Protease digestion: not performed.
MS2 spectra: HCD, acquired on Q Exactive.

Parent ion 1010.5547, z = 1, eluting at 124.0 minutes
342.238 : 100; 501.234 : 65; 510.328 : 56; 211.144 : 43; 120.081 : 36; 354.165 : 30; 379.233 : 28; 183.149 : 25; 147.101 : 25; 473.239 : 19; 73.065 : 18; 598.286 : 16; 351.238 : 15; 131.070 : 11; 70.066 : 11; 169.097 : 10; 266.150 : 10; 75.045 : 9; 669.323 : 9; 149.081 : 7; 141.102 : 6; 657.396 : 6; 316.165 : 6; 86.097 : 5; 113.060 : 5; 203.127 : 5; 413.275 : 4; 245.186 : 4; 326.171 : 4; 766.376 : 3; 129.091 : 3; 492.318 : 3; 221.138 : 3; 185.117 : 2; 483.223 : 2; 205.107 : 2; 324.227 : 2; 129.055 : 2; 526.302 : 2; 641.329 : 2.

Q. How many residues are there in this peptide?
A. Length: 9 residues.

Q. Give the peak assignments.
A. 245.186 = y2 +IL | 342.238 = y3 +P | 413.275 = y4 +A | 510.328 = y5 +P | 657.396 = y6 +F | 354.165 = b3 +[Gln->pyro-Glu]-QEL | 501.234 = b4 +F | 598.286 = b5 +P | 669.323 = b6 +A | 766.376 = b7 +P | 324.227 = y3-H2O | 483.223 = b4-H2O | 326.171 = a3 | 473.239 = a4 | 641.329 = a6 | 141.102 = internal PA-CO | 169.097 = internal PA | 183.149 = internal PI-CO | 211.144 = internal PI | 266.150 = internal PAP | 316.165 = internal FPA | 379.233 = internal PAPI | 70.066 = imm P | 86.097 = imm L/I | 120.081 = imm F

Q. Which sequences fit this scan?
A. [Gln->pyro-Glu]-QELFPAPIL
Posterior probability: 0.99

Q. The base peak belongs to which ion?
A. The identity of the m/z 342.238 peak is y3: the last 3 residues (PIL), charge 1+.

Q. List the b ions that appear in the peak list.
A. b3, b4, b5, b6 and b7.